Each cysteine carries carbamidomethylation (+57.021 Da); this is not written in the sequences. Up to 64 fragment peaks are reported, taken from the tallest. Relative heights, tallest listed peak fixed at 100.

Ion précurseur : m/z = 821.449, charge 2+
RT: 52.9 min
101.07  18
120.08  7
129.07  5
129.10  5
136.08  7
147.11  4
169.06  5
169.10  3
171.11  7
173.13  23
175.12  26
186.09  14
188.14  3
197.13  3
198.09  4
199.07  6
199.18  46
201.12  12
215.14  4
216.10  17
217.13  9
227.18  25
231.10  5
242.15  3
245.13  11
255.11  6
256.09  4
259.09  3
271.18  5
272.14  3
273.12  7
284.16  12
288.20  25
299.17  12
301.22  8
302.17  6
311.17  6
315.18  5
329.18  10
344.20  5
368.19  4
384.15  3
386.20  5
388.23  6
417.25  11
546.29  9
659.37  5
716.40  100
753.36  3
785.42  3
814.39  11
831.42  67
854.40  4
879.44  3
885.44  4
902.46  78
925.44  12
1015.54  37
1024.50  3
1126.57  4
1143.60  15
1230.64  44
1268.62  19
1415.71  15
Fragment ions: 175.12 y1, 288.20 y2, 417.25 y3, 546.29 y4, 659.37 y5, 716.40 y6, 831.42 y7, 902.46 y8, 1015.54 y9, 1143.60 y10, 1230.64 y11, 1415.71 y13, 227.18 b2, 271.18 y2-NH3, 814.39 y7-NH3, 885.44 y8-NH3, 1126.57 y10-NH3, 199.18 a2, 171.11 LG internal, 186.09 GQ internal, 198.09 QS-H2O internal, 216.10 QS internal, 231.10 EE-CO internal, 242.15 QL internal, 255.11 GQS-H2O internal, 259.09 EE internal, 273.12 GQS internal, 299.17 LGQ internal, 311.17 SQL-H2O internal, 329.18 SQL internal, 386.20 LGQS internal, 101.07 imm(Q)
ID: ILGQSQLAN[Deamidated]GIEEIR (very strong)
PTMs: deamidation on N9; Chemical formula: C70H120N20O25; Explained intensity: 75%; Backbone bonds with an ion: 12 of 14; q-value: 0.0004; Protein match: Elongation factor G (HMPREF9195_01723, A0AA87TE98); Stretches of unproven order: G3-Q4

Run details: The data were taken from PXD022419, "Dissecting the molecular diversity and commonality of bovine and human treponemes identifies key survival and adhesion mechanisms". Conditions of this sample: organism: Treponema sp. T19; material: cell pellet. The protein sample was treated with trypsin for digestion. Spectra from Q Exactive.